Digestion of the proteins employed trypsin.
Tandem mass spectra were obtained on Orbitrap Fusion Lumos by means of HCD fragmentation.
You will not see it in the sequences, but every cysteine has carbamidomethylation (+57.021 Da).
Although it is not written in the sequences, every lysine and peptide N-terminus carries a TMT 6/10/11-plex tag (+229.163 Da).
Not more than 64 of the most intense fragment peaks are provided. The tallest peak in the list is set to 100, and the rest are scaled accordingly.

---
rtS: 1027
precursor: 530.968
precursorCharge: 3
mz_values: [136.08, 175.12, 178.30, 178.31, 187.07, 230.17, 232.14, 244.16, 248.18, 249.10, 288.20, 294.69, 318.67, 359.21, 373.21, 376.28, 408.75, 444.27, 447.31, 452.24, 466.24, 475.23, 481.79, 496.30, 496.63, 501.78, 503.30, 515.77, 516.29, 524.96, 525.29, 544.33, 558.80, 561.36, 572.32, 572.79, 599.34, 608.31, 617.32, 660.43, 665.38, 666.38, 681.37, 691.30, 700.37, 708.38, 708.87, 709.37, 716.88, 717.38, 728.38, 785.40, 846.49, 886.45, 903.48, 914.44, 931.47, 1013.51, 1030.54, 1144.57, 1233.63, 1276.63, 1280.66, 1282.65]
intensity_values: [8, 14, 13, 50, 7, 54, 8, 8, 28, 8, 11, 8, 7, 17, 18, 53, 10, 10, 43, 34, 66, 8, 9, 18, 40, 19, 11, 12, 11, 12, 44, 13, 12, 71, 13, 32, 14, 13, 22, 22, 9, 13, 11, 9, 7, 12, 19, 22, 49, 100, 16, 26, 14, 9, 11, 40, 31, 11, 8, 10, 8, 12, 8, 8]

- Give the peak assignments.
  187.07 internal EG | 230.17 cleaved tag | 244.16 b2^2+ | 373.21 b4^2+ | 376.28 y1 | 447.31 y2 | 466.24 b6^2+ | 515.77 b7^2+ | 524.96 parent-18^3+ | 525.29 parent-17^3+ | 544.33 y3-17 | 561.36 y3 | 572.79 b8^2+ | 599.34 b3-17 | 608.31 b9^2+ | 660.43 y4 | 728.38 b4-17 | 785.40 b5-17 | 846.49 y6 | 903.48 a6 | 914.44 b6-17 | 931.47 b6 | 1013.51 b7-17 | 1030.54 b7 | 1144.57 b8

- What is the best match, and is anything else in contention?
  TREEGEVNAK
Probability correct: 99%

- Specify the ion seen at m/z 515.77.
  That peak, m/z 515.77, is b7^2+: the first 7 residues (TREEGEV), charge 2+.

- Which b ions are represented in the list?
  b2, b4, b6, b7, b8 and b9.

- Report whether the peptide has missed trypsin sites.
  The number of missed sites is 1: after R2.

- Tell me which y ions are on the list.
  y1, y2, y3, y4 and y6.